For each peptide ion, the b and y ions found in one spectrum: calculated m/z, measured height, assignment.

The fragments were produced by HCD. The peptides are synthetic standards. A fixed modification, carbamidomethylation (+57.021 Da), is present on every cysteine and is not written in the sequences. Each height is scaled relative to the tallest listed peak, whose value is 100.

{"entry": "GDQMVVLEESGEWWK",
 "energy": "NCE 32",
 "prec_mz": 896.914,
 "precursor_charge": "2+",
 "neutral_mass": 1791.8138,
 "mz": [147.113,173.056,301.114,333.192,432.155,519.271,531.223,630.292,648.314,705.336,792.367,921.410,1050.453,1163.537,1262.605,1361.674],
 "intensity": [12,16,100,27,47,42,37,11,4,20,32,27,41,52,53,17],
 "annotation": ["y1","b2","b3","y2","b4","y3","b5","b6","y4","y5","y6","y7","y8","y9","y10","y11"]}

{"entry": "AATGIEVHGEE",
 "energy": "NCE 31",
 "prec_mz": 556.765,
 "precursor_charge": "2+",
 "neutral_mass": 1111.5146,
 "mz": [143.081,148.060,244.129,277.103,301.151,334.124,406.693,414.235,435.204,471.183,483.238,485.727,521.246,543.277,570.252,699.294,779.405,812.378,869.400,965.469,970.448,1041.485],
 "intensity": [80,38,37,2,17,8,22,8,6,88,2,73,3,3,46,100,2,43,97,4,64,6],
 "annotation": ["b2","y1","b3","y2","b4","y3","y7(2+)","b5","y8(2+)","y4","b10(2+)","y9(2+)","y10(2+)","b6","y5","y6","b8","y7","y8","b10","y9","y10"]}

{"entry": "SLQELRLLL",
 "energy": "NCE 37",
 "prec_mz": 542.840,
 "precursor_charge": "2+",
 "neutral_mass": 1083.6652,
 "mz": [132.102,201.123,245.186,329.182,364.208,458.225,477.293,514.371,627.455,727.410,756.498,840.494,884.556,953.578],
 "intensity": [14,28,7,6,9,4,2,24,61,30,73,15,100,4],
 "annotation": ["y1","b2","y2","b3","b6(2+)","b4","b8(2+)","y4","y5","b6","y6","b7","y7","b8"]}

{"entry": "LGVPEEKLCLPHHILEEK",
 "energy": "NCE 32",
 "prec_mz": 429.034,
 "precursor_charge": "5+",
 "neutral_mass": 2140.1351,
 "mz": [147.113,171.113,270.181,276.155,316.187,334.850,367.234,384.716,405.198,453.246,501.772,506.282,518.282,558.314,592.310,624.661,625.319,631.366,638.329,694.871,758.919,768.425,823.440,887.961,905.484,1002.537,1115.621,1275.651],
 "intensity": [83,46,18,100,3,4,3,65,57,32,69,3,83,13,18,75,59,63,31,28,27,70,20,18,17,55,5,5],
 "annotation": ["y1","b2","b3","y2","y5(2+)","y8(3+)","b4","y6(2+)","y3","y7(2+)","y8(2+)","y12(3+)","y4","y9(2+)","y14(3+)","y15(3+)","b6","y5","y10(2+)","y11(2+)","y12(2+)","y6","y13(2+)","y14(2+)","y7","y8","y9","y10"]}

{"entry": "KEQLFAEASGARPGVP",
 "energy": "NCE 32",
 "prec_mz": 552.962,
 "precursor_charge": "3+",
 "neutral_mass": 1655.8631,
 "mz": [116.071,215.139,258.145,323.682,359.200,369.213,386.203,406.225,423.721,499.287,525.314,596.352,636.341,644.836,646.356,653.373,700.370,717.393,721.873,740.405,771.407,811.442,846.436,917.473,940.485],
 "intensity": [100,4,5,2,3,2,4,1,2,16,5,7,2,5,15,32,3,18,16,40,32,14,23,7,3],
 "annotation": ["y1","y2","b2","b5(2+)","b6(2+)","y4","b3","y9(2+)","b7(2+)","b4","y5","y6","y13(2+)","b12(2+)","b5","y7","y14(2+)","b6","b14(2+)","y8","b15(2+)","y9","b7","b8","y10"]}

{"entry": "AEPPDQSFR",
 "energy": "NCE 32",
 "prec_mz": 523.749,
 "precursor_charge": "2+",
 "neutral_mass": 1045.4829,
 "mz": [175.119,201.087,375.182,423.709,537.278,652.305,749.358,846.410],
 "intensity": [1,6,17,100,6,5,23,17],
 "annotation": ["y1","b2","y6(2+)","y7(2+)","y4","y5","y6","y7"]}

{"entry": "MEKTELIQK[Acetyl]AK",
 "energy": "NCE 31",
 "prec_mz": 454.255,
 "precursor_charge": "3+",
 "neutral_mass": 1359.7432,
 "mz": [147.113,218.150,258.661,261.090,310.141,315.203,366.683,388.255,389.185,490.233,516.314,550.837,615.359,619.276,629.398,732.360,742.482,845.444,871.525,972.572],
 "intensity": [16,22,4,10,3,4,6,58,6,7,100,9,4,24,52,51,14,4,10,18],
 "annotation": ["y1","y2","y4(2+)","b2","b5(2+)","y5(2+)","b6(2+)","y3","b3","b4","y4","y9(2+)","y10(2+)","b5","y5","b6","y6","b7","y7","y8"]}

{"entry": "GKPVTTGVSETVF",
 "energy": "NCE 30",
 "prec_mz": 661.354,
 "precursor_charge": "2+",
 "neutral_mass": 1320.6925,
 "mz": [166.086,186.124,265.155,366.202,382.245,414.235,478.756,483.293,529.280,578.814,584.340,641.362,740.430,827.462,940.462,956.505,1039.531,1057.552,1136.583,1156.621],
 "intensity": [95,81,52,4,17,2,6,13,25,6,10,7,46,14,4,34,91,100,5,31],
 "annotation": ["y1","b2","y2","y3","b4","b9(2+)","b10(2+)","b5","b11(2+)","b12(2+)","b6","b7","b8","b9","y9","b10","y10","b11","y11","b12"]}

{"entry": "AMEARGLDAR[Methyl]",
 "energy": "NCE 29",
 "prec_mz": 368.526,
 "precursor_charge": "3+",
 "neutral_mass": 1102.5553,
 "mz": [189.135,203.085,260.172,351.206,375.199,386.725,451.246,516.766,545.304],
 "intensity": [14,5,100,2,6,40,86,41,12],
 "annotation": ["y1","b2","y2","y6(2+)","y3","y7(2+)","y8(2+)","y9(2+)","y5"]}

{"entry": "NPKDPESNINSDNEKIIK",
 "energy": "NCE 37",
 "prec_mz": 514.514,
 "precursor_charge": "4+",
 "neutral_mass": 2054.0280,
 "mz": [147.113,187.144,212.103,228.116,260.197,276.642,340.198,372.734,373.281,384.680,430.248,455.225,473.764,501.376,530.785,552.278,587.327,630.419,681.320,744.461,768.352,859.488,882.395,946.520,1060.563,1173.647],
 "intensity": [56,3,3,7,29,5,19,4,14,5,3,100,24,11,18,16,6,5,36,18,15,15,24,22,19,3],
 "annotation": ["y1","y3(2+)","b2","b4(2+)","y2","b5(2+)","b3","y6(2+)","y3","b7(2+)","y7(2+)","b4","y8(2+)","y4","y9(2+)","b5","y10(2+)","y5","b6","y6","b7","y7","b8","y8","y9","y10"]}